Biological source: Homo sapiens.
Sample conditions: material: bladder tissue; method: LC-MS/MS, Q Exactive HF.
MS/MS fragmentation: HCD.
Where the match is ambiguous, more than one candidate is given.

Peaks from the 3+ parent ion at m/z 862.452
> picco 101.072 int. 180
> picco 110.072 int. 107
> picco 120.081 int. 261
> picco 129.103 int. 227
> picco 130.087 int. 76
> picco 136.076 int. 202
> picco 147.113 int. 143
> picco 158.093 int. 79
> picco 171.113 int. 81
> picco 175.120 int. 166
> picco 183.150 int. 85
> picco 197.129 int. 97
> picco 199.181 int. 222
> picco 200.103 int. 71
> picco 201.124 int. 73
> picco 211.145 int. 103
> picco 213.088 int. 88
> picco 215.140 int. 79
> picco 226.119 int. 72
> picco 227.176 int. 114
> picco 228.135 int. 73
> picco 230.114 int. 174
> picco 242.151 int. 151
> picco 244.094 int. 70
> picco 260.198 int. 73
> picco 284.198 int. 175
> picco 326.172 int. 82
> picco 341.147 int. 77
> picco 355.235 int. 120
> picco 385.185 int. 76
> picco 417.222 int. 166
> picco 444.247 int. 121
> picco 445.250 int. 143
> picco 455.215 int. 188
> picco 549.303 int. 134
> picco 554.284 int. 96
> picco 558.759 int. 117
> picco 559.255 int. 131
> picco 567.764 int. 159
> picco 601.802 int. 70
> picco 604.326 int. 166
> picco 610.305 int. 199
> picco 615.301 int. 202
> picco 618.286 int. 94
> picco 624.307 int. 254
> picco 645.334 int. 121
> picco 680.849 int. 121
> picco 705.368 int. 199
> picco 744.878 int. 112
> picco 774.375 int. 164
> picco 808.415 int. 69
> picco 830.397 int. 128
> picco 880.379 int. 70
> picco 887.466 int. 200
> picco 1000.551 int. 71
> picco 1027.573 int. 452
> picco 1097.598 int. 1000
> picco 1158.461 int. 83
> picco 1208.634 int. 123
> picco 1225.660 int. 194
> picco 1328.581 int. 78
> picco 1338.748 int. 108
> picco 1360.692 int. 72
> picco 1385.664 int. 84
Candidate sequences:
1) QTN[Deamidated]HKPSPDQIIQPLLELDQNR (uncertain, 50%)
2) Q[Deamidated]TNHKPSPDQIIQPLLELDQNR (uncertain, 40%)
3) QTNHKPSPDQ[Deamidated]IIQPLLELDQNR (outside chance, 10%)
The fragments leave the site open.
From protein: ELKS/Rab6-interacting/CAST family member 1 (ERC1, Q8IUD2)
Measured neutral mass: 2584.334 Da
Assigned peaks for the first candidate: 175.120 [y(1)], 417.222 [y(3)], 645.334 [y(5)], 774.375 [y(6)], 887.466 [y(7)], 1000.551 [y(8)], 1097.598 [y(9)], 549.303 [y(9)++], 1225.660 [y(10)], 1338.748 [y(11)], 230.114 [b(2)], 567.764 [b(10)++], 624.307 [b(11)++], 1360.692 [b(12)], 680.849 [b(12)++], 744.878 [b(13)++], 158.093 [y(1)-NH3], 1208.634 [y(10)-NH3], 604.326 [y(10)-H2O++], 213.088 [b(2)-NH3], 558.759 [b(10)-H2O++], 559.255 [b(10)-NH3++], 615.301 [b(11)-H2O++], 101.072 [a(1)], 183.150 [PL-CO internal], 199.181 [II-CO internal], 211.145 [PL internal], 226.119 [QP internal], 227.176 [II internal], 242.151 [QI internal], 244.094 [DQ internal], 341.147 [PDQ internal], 355.235 [QII internal], 110.072 [immonium H]